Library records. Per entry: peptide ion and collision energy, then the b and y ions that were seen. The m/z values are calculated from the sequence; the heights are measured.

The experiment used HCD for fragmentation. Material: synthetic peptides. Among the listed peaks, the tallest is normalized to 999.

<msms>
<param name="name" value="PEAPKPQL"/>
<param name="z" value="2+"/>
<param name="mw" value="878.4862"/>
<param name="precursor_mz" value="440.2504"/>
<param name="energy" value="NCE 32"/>
<peak_mz>132.102 227.103 260.160 291.684 298.140 310.674 357.213 374.703 395.193 485.308 523.287 582.361 653.398 748.399 782.441</peak_mz>
<i>30 649 60 10 220 30 999 20 30 140 40 360 390 20 210</i>
<ann>"y1" "b2" "y2" "y5++" "b3" "b6++" "y3" "b7++" "b4" "y4" "b5" "y5" "y6" "b7" "y7"</ann>
</msms>

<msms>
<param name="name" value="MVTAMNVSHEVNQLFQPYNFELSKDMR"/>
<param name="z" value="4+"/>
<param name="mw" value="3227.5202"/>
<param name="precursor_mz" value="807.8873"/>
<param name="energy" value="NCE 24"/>
<peak_mz>175.119 231.116 306.159 332.164 403.201 421.186 513.258 534.241 550.747 570.279 636.313 639.317 648.284 657.302 700.337 721.332 747.353 749.397 764.367 777.874 828.065 837.901 851.408 861.088 878.440 894.443 899.103 915.437 942.783 958.472 966.462 1000.144 1015.494 1025.508 1033.167 1065.028 1100.486 1139.551 1199.555 1241.595 1313.598 1348.150 1399.667 1441.656 1527.726</peak_mz>
<i>54 500 392 161 71 36 36 36 89 36 54 36 36 107 999 321 54 89 250 125 36 678 36 54 71 178 125 36 161 89 125 874 143 71 107 36 36 71 89 36 54 71 250 36 54</i>
<ann>"y1" "b2" "y2" "b3" "b4" "y3" "y8++" "b5" "b10++" "y9++" "y5" "y15+++" "b6" "b12++" "y11++" "b13++" "b7" "y6" "y12++" "b14++" "y20+++" "y13++" "b15++" "y21+++" "y7" "y14++" "y22+++" "b16++" "y23+++" "y15++" "y24+++" "y25+++" "y16++" "y8" "y26+++" "y17++" "b10" "y9" "b11" "y20++" "b12" "y22++" "y11" "b13" "y12"</ann>
</msms>

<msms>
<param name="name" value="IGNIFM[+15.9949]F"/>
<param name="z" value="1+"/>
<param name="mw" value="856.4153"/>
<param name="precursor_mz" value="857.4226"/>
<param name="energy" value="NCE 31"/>
<peak_mz>171.113 285.156 313.122 398.240 460.190 545.308 573.274 692.344</peak_mz>
<i>50 999 380 180 340 100 30 40</i>
<ann>"b2" "b3" "y2" "b4" "y3" "b5" "y4" "b6"</ann>
</msms>

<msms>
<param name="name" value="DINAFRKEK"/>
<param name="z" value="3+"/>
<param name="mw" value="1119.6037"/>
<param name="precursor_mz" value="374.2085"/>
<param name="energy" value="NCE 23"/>
<peak_mz>147.113 229.118 354.214 389.732 446.754 503.296 707.420</peak_mz>
<i>20 50 20 80 999 40 10</i>
<ann>"y1" "b2" "y5++" "y6++" "y7++" "y8++" "y5"</ann>
</msms>